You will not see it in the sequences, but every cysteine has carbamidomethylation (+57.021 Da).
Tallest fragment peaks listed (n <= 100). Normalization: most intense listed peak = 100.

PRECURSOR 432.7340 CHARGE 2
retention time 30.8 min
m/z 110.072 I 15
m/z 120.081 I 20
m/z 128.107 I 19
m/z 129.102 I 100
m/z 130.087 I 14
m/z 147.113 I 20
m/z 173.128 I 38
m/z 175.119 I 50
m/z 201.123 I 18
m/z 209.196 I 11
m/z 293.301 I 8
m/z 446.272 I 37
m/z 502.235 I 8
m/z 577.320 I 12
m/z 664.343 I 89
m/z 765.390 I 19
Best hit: VTSMSLAR, probability 0.99
Elemental formula: C35H65N11O12S
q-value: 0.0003
Source protein: Putative phospholipase B-like 2 (PLBD2, Q8NHP8)
Residues: 535-542
Residues the ladder does not order: S5-A7
Labelled peaks: y1 175.119, y4 446.272, y5 577.320, y6 664.343, y7 765.390, b2 201.123, a2 173.128

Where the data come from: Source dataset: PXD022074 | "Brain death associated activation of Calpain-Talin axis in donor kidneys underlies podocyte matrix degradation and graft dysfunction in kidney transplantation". The sample under study is from Homo sapiens. Sample details: run type: fraction series; material: kidney cortex biopsy, pooled; fraction: gel slice 15. Digestion was done with trypsin. Measured on Q Exactive HF.